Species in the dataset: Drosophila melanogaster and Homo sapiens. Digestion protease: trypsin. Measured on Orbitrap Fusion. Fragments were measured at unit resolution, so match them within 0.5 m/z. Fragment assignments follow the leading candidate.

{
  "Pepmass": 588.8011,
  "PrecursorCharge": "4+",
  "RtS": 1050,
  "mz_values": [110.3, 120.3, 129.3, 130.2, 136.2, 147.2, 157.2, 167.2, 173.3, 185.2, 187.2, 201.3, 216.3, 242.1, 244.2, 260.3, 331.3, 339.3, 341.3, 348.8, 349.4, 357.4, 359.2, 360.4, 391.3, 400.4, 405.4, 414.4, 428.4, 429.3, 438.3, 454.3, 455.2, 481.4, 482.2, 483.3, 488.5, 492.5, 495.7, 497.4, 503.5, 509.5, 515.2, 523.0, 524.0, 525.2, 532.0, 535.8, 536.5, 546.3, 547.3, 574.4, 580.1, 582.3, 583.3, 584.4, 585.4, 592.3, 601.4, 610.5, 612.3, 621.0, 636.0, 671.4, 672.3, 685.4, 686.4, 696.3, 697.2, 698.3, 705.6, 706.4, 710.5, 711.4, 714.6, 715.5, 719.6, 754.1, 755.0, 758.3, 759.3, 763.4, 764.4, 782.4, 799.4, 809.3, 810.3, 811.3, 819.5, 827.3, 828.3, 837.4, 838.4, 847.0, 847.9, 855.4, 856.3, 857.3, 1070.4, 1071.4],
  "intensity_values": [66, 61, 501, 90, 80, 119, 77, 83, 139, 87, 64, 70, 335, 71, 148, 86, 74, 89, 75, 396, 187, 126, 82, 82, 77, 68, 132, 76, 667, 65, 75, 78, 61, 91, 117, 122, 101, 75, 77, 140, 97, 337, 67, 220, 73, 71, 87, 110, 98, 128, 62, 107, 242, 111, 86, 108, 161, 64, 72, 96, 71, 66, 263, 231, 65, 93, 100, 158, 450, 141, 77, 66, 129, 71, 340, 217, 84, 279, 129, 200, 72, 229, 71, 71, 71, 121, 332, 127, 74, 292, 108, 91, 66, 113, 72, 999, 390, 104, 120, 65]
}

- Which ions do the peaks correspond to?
    244.2 y2
  546.3 y5
  758.3 y7
  855.4 y8
  428.4 y8²⁺
  1070.4 y10
  535.8 y10²⁺
  636.0 y12²⁺
  671.4 y13²⁺
  714.6 y14²⁺
  763.4 y15²⁺
  509.5 y15³⁺
  827.3 b7
  592.3 b11²⁺
  685.4 b13²⁺
  696.3 b6-H2O
  697.2 b6-NH3
  809.3 b7-H2O
  810.3 b7-NH3
  799.4 a7
  585.4 y11²⁺ or y17³⁺
  837.4 y8-H2O or b16-H2O²⁺
  547.3 y5+i
  698.3 b6-NH3+i
  759.3 y7+i
  811.3 b7-NH3+i
  828.3 b7+i
  856.3 y8+i
  1071.4 y10+i

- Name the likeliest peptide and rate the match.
  QAYHVDLPSATVSKPPDSQSPK
Match confidence: 0.99